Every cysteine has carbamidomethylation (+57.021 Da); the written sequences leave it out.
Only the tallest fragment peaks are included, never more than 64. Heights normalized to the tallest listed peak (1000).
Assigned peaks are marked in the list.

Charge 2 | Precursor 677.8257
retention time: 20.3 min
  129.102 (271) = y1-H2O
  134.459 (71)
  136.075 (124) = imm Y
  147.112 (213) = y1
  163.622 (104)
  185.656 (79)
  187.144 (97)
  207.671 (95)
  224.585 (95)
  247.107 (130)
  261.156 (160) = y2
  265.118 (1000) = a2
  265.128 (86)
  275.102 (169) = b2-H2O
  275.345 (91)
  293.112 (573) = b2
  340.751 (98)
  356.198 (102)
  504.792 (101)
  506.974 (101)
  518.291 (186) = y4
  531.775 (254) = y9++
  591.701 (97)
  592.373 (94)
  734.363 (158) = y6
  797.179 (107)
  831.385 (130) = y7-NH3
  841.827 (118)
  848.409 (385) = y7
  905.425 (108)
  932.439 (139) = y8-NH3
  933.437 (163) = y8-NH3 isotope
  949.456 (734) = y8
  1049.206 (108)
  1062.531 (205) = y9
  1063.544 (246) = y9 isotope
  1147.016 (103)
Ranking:
1. EYLTNSEKENK - 99%
Error: -3.2 ppm; Matched intensity: 72%; Bonds covered: 7 of 10; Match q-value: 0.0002; Protein match: D-lactate dehydrogenase (Cytochrome) (Fjoh_4811, A5FAF2); Protein positions: 604-614; Species: Flavobacterium johnsoniae; Order taken from the database: E1-Y2, S6-E7, K8-E9

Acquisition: Species of origin: Flavobacterium johnsoniae UW101. Conditions of this sample: strain: UW101; extract: SDS-PAGE gel bands, trypsin digest. Digestion protease: trypsin. MS instrument: Orbitrap Fusion Lumos.